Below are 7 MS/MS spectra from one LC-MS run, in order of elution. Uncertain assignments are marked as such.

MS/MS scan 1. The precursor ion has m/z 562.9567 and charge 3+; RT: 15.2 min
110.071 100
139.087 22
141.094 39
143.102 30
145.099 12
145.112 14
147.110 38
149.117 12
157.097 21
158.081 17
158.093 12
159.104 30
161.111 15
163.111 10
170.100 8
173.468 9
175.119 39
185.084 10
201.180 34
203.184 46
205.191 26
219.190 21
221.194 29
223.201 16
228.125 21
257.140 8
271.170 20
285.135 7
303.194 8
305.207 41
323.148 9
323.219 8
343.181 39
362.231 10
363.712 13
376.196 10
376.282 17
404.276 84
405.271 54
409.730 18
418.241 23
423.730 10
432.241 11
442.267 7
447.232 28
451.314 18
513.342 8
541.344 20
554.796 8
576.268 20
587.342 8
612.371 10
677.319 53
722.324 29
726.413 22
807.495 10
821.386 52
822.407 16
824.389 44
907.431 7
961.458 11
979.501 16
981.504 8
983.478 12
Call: (itraq8)-VHANHFTEAGGSR, 99%
Error: -3.4 ppm | Explained intensity: 38% | Cleavages seen: 10 of 12 | Measured neutral mass: 1685.848 Da | Cleavage: one end was not made by the enzyme | Stretches of unproven order: G10-S12
Identified fragments:
110.071 100 imm(H)
139.087 22 unknown
141.094 39 unknown
143.102 30 unknown
145.099 12 unknown
145.112 14 unknown
147.110 38 unknown
149.117 12 unknown
157.097 21 unknown
158.081 17 unknown
158.093 12 y1-NH3
159.104 30 unknown
161.111 15 unknown
163.111 10 unknown
170.100 8 unknown
173.468 9 unknown
175.119 39 y1
185.084 10 unknown
201.180 34 unknown
203.184 46 unknown
205.191 26 unknown
219.190 21 unknown
221.194 29 unknown
223.201 16 unknown
228.125 21 unknown
257.140 8 unknown
271.170 20 b2++
285.135 7 unknown
303.194 8 unknown
305.207 41 unknown
323.148 9 internal-HAN
323.219 8 unknown
343.181 39 unknown
362.231 10 unknown
363.712 13 b4++
376.196 10 y4
376.282 17 a1
404.276 84 b1
405.271 54 unknown
409.730 18 unknown
418.241 23 unknown
423.730 10 b5-NH3++
432.241 11 b5++
442.267 7 unknown
447.232 28 y5
451.314 18 unknown
513.342 8 a2
541.344 20 b2
554.796 8 unknown
576.268 20 y6
587.342 8 unknown
612.371 10 b3
677.319 53 y7
722.324 29 unknown
726.413 22 b4
807.495 10 unknown
821.386 52 unknown
822.407 16 unknown
824.389 44 y8
907.431 7 unknown
961.458 11 y9
979.501 16 unknown
981.504 8 unknown
983.478 12 unknown

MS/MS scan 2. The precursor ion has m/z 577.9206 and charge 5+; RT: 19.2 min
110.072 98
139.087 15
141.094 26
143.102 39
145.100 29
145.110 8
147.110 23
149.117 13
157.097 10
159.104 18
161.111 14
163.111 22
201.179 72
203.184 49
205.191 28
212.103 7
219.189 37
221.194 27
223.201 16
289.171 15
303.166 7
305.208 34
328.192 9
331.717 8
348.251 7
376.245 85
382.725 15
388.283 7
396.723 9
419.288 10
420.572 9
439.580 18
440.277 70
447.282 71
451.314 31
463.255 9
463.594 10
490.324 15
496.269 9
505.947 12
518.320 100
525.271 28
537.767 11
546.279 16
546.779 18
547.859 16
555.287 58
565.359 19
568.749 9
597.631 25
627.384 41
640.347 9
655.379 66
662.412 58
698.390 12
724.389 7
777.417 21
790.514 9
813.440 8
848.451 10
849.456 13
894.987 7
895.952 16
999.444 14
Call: (itraq8)-TM(ox)PQAAQGK(itraq8)GTEAGVGNPGGK(itraq8) via the M+1 peak, 25% / (itraq8)-TMP(ox)QAAQGK(itraq8)GTEAGVGNPGGK(itraq8) via the M+1 peak, 5%
Measured neutral mass: 2884.567 Da (M+1 peak)
Identified fragments (top candidate):
110.072 98 unknown
139.087 15 unknown
141.094 26 unknown
143.102 39 unknown
145.100 29 unknown
145.110 8 unknown
147.110 23 unknown
149.117 13 unknown
157.097 10 unknown
159.104 18 unknown
161.111 14 unknown
163.111 22 unknown
201.179 72 unknown
203.184 49 unknown
205.191 28 unknown
212.103 7 unknown
219.189 37 unknown
221.194 27 unknown
223.201 16 unknown
289.171 15 unknown
303.166 7 unknown
305.208 34 unknown
328.192 9 unknown
331.717 8 y4++
348.251 7 unknown
376.245 85 unknown
382.725 15 unknown
388.283 7 unknown
396.723 9 unknown
419.288 10 unknown
420.572 9 unknown
439.580 18 unknown
440.277 70 unknown
447.282 71 unknown
451.314 31 y1
463.255 9 unknown
463.594 10 unknown
490.324 15 y2-H2O
496.269 9 unknown
505.947 12 unknown
518.320 100 unknown
525.271 28 unknown
537.767 11 unknown
546.279 16 unknown
546.779 18 unknown
547.859 16 unknown
555.287 58 unknown
565.359 19 y3
568.749 9 unknown
597.631 25 unknown
627.384 41 unknown
640.347 9 unknown
655.379 66 unknown
662.412 58 y4
698.390 12 unknown
724.389 7 unknown
777.417 21 unknown
790.514 9 unknown
813.440 8 unknown
848.451 10 unknown
849.456 13 b5
894.987 7 unknown
895.952 16 unknown
999.444 14 unknown

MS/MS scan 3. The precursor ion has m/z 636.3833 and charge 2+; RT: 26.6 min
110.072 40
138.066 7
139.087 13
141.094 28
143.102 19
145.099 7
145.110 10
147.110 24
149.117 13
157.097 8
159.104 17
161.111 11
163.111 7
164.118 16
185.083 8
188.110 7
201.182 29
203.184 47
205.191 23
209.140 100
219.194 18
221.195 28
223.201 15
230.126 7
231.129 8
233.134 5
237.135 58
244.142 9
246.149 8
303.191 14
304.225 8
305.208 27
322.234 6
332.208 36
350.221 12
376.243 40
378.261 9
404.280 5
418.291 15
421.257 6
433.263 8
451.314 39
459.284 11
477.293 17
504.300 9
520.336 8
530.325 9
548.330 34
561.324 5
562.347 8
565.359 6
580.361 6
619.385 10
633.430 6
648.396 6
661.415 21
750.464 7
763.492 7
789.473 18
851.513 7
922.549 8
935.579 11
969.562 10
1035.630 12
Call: HVLATLGEK(itraq8), 99%
Error: -2.5 ppm | Explained intensity: 33% | Cleavages seen: 6 of 8 | Measured neutral mass: 1270.752 Da | Stretches of unproven order: H1-V2, L6-G7
Identified fragments:
110.072 40 imm(H)
138.066 7 unknown
139.087 13 unknown
141.094 28 unknown
143.102 19 unknown
145.099 7 unknown
145.110 10 unknown
147.110 24 unknown
149.117 13 unknown
157.097 8 unknown
159.104 17 unknown
161.111 11 unknown
163.111 7 unknown
164.118 16 unknown
185.083 8 unknown
188.110 7 unknown
201.182 29 unknown
203.184 47 unknown
205.191 23 unknown
209.140 100 a2
219.194 18 unknown
221.195 28 unknown
223.201 15 unknown
230.126 7 unknown
231.129 8 unknown
233.134 5 unknown
237.135 58 b2
244.142 9 unknown
246.149 8 unknown
303.191 14 unknown
304.225 8 unknown
305.208 27 unknown
322.234 6 unknown
332.208 36 b3-H2O
350.221 12 b3
376.243 40 unknown
378.261 9 unknown
404.280 5 unknown
418.291 15 unknown
421.257 6 b4
433.263 8 unknown
451.314 39 y1
459.284 11 unknown
477.293 17 unknown
504.300 9 b5-H2O
520.336 8 unknown
530.325 9 unknown
548.330 34 unknown
561.324 5 unknown
562.347 8 y2-H2O
565.359 6 unknown
580.361 6 y2
619.385 10 unknown
633.430 6 unknown
648.396 6 unknown
661.415 21 unknown
750.464 7 y4
763.492 7 unknown
789.473 18 unknown
851.513 7 y5
922.549 8 y6
935.579 11 unknown
969.562 10 unknown
1035.630 12 y7

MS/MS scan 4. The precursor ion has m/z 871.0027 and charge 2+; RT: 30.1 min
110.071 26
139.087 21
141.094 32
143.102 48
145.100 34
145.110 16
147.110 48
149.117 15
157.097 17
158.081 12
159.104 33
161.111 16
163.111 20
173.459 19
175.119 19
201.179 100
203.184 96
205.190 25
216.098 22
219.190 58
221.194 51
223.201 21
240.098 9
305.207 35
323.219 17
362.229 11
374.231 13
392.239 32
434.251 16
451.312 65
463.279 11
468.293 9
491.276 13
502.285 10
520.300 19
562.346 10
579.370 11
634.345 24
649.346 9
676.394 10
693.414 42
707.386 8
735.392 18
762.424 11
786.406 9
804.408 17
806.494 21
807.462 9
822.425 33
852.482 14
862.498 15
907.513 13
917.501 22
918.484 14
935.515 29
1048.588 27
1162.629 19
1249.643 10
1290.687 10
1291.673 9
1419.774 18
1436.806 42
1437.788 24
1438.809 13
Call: (itraq8)-SQNTSLINQK(itraq8), 99%
Error: -4.7 ppm | Explained intensity: 30% | Cleavages seen: 9 of 9 | Measured neutral mass: 1739.991 Da | Cleavage: one end was not made by the enzyme | Stretches of unproven order: none
Identified fragments:
110.071 26 unknown
139.087 21 unknown
141.094 32 unknown
143.102 48 unknown
145.100 34 unknown
145.110 16 unknown
147.110 48 unknown
149.117 15 unknown
157.097 17 unknown
158.081 12 unknown
159.104 33 unknown
161.111 16 unknown
163.111 20 unknown
173.459 19 unknown
175.119 19 unknown
201.179 100 unknown
203.184 96 unknown
205.190 25 unknown
216.098 22 unknown
219.190 58 unknown
221.194 51 unknown
223.201 21 unknown
240.098 9 unknown
305.207 35 unknown
323.219 17 unknown
362.229 11 unknown
374.231 13 unknown
392.239 32 b1
434.251 16 unknown
451.312 65 y1
463.279 11 unknown
468.293 9 unknown
491.276 13 unknown
502.285 10 b2-H2O
520.300 19 b2
562.346 10 y2-NH3
579.370 11 y2
634.345 24 b3
649.346 9 unknown
676.394 10 y3-NH3
693.414 42 y3
707.386 8 unknown
735.392 18 b4
762.424 11 unknown
786.406 9 unknown
804.408 17 b5-H2O
806.494 21 y4
807.462 9 unknown
822.425 33 b5
852.482 14 unknown
862.498 15 prec-NH3++
907.513 13 a6
917.501 22 b6-H2O
918.484 14 b6-NH3
935.515 29 b6
1048.588 27 b7
1162.629 19 b8
1249.643 10 unknown
1290.687 10 b9
1291.673 9 unknown
1419.774 18 unknown
1436.806 42 unknown
1437.788 24 unknown
1438.809 13 unknown

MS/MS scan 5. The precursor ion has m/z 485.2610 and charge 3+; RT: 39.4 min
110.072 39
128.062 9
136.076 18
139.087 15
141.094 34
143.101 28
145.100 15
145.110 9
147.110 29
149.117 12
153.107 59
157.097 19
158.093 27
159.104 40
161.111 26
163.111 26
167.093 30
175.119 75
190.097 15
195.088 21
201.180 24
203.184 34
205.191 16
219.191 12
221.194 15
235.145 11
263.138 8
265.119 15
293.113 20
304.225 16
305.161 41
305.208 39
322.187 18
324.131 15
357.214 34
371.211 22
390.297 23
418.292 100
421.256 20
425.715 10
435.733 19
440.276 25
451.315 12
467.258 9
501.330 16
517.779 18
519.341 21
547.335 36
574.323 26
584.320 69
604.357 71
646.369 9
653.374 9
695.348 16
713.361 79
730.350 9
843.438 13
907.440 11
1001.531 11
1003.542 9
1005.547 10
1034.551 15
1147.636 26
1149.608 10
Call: (itraq8)-LEGHEYVFR, 99%
Error: -3.9 ppm | Explained intensity: 52% | Cleavages seen: 8 of 8 | Measured neutral mass: 1452.761 Da | Cleavage: one end was not made by the enzyme | Stretches of unproven order: none
Identified fragments:
110.072 39 imm(H)
128.062 9 unknown
136.076 18 imm(Y)
139.087 15 unknown
141.094 34 unknown
143.101 28 unknown
145.100 15 unknown
145.110 9 unknown
147.110 29 unknown
149.117 12 unknown
153.107 59 unknown
157.097 19 unknown
158.093 27 y1-NH3
159.104 40 unknown
161.111 26 unknown
163.111 26 unknown
167.093 30 internal-GH-CO
175.119 75 y1
190.097 15 unknown
195.088 21 internal-GH
201.180 24 unknown
203.184 34 unknown
205.191 16 unknown
219.191 12 unknown
221.194 15 unknown
235.145 11 internal-YV-CO
263.138 8 internal-YV
265.119 15 internal-EY-CO
293.113 20 internal-EY
304.225 16 unknown
305.161 41 y2-NH3
305.208 39 unknown
322.187 18 y2
324.131 15 internal-EGH
357.214 34 unknown
371.211 22 b4++
390.297 23 a1
418.292 100 b1
421.256 20 y3
425.715 10 y6++
435.733 19 b5++
440.276 25 unknown
451.315 12 unknown
467.258 9 unknown
501.330 16 unknown
517.779 18 unknown
519.341 21 a2
547.335 36 b2
574.323 26 unknown
584.320 69 y4
604.357 71 b3
646.369 9 unknown
653.374 9 unknown
695.348 16 y5-H2O
713.361 79 y5
730.350 9 unknown
843.438 13 unknown
907.440 11 y7
1001.531 11 unknown
1003.542 9 unknown
1005.547 10 unknown
1034.551 15 unknown
1147.636 26 unknown
1149.608 10 unknown

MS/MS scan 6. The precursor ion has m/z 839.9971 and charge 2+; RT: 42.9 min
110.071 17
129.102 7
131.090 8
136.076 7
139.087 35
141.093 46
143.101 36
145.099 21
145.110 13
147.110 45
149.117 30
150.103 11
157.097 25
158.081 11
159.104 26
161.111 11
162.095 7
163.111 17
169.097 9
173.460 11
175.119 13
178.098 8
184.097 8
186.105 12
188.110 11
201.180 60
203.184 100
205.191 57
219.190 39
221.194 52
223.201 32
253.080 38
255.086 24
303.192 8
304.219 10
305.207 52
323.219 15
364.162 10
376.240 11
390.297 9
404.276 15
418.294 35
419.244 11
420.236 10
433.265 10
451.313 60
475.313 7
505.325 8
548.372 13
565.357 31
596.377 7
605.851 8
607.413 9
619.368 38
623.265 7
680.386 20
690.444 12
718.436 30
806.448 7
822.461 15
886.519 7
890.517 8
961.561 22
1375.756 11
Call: (itraq8)-ISNVPAIN(deam)NK(itraq8), 95%
Error: -4.7 ppm | Explained intensity: 20% | Cleavages seen: 8 of 9 | Measured neutral mass: 1677.980 Da | Stretches of unproven order: P5-A6
Identified fragments:
110.071 17 unknown
129.102 7 unknown
131.090 8 unknown
136.076 7 unknown
139.087 35 unknown
141.093 46 unknown
143.101 36 unknown
145.099 21 unknown
145.110 13 unknown
147.110 45 unknown
149.117 30 unknown
150.103 11 unknown
157.097 25 unknown
158.081 11 unknown
159.104 26 unknown
161.111 11 unknown
162.095 7 unknown
163.111 17 unknown
169.097 9 unknown
173.460 11 unknown
175.119 13 unknown
178.098 8 unknown
184.097 8 unknown
186.105 12 unknown
188.110 11 unknown
201.180 60 unknown
203.184 100 unknown
205.191 57 unknown
219.190 39 unknown
221.194 52 unknown
223.201 32 unknown
253.080 38 unknown
255.086 24 unknown
303.192 8 unknown
304.219 10 unknown
305.207 52 unknown
323.219 15 unknown
364.162 10 unknown
376.240 11 unknown
390.297 9 a1
404.276 15 unknown
418.294 35 b1
419.244 11 unknown
420.236 10 unknown
433.265 10 unknown
451.313 60 y1
475.313 7 unknown
505.325 8 b2
548.372 13 unknown
565.357 31 y2
596.377 7 unknown
605.851 8 unknown
607.413 9 unknown
619.368 38 b3
623.265 7 unknown
680.386 20 y3
690.444 12 a4
718.436 30 b4
806.448 7 unknown
822.461 15 unknown
886.519 7 b6
890.517 8 unknown
961.561 22 y6
1375.756 11 unknown

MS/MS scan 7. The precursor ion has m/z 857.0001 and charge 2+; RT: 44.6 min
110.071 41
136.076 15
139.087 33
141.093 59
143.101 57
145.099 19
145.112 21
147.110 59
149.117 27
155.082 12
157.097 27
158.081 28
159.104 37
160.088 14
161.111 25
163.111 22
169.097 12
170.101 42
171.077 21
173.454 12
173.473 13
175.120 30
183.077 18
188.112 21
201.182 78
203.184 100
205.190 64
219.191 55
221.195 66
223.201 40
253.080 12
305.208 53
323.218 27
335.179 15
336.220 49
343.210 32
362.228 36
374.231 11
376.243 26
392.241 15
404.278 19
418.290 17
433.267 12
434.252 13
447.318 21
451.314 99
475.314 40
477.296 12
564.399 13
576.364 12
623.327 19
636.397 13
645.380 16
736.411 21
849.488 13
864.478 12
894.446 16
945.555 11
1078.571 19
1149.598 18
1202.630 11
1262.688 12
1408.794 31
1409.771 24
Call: (itraq8)-SSGSLLNN(deam)AIK(itraq8), 60% / (itraq8)-SSGSLLN(deam)NAIK(itraq8), 30%
Measured neutral mass: 1711.986 Da
Identified fragments (top candidate):
110.071 41 unknown
136.076 15 unknown
139.087 33 unknown
141.093 59 unknown
143.101 57 unknown
145.099 19 unknown
145.112 21 unknown
147.110 59 unknown
149.117 27 unknown
155.082 12 unknown
157.097 27 unknown
158.081 28 unknown
159.104 37 unknown
160.088 14 unknown
161.111 25 unknown
163.111 22 unknown
169.097 12 unknown
170.101 42 unknown
171.077 21 unknown
173.454 12 unknown
173.473 13 unknown
175.120 30 unknown
183.077 18 unknown
188.112 21 unknown
201.182 78 unknown
203.184 100 unknown
205.190 64 unknown
219.191 55 unknown
221.195 66 unknown
223.201 40 unknown
253.080 12 unknown
305.208 53 unknown
323.218 27 unknown
335.179 15 unknown
336.220 49 unknown
343.210 32 unknown
362.228 36 unknown
374.231 11 unknown
376.243 26 unknown
392.241 15 b1
404.278 19 unknown
418.290 17 unknown
433.267 12 unknown
434.252 13 unknown
447.318 21 unknown
451.314 99 y1
475.314 40 unknown
477.296 12 unknown
564.399 13 y2
576.364 12 unknown
623.327 19 b4
636.397 13 unknown
645.380 16 unknown
736.411 21 b5
849.488 13 b6
864.478 12 unknown
894.446 16 unknown
945.555 11 unknown
1078.571 19 b8
1149.598 18 b9
1202.630 11 unknown
1262.688 12 b10
1408.794 31 unknown
1409.771 24 unknown

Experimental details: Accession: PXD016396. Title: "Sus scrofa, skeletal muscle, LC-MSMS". The sample was obtained from Sus scrofa domesticus. Experimental condition: run type: fraction series; strain: Duroc x Landrace x Large White crossbred; material: longissimus dorsi skeletal muscle; multiplexed diets: control (1.31% lysine), lysine deficiency (0.83% lysine), lysine rescue, pooled reference; fraction: 14. The protease used was trypsin. Tandem mass spectra were obtained on Orbitrap Fusion by means of HCD fragmentation.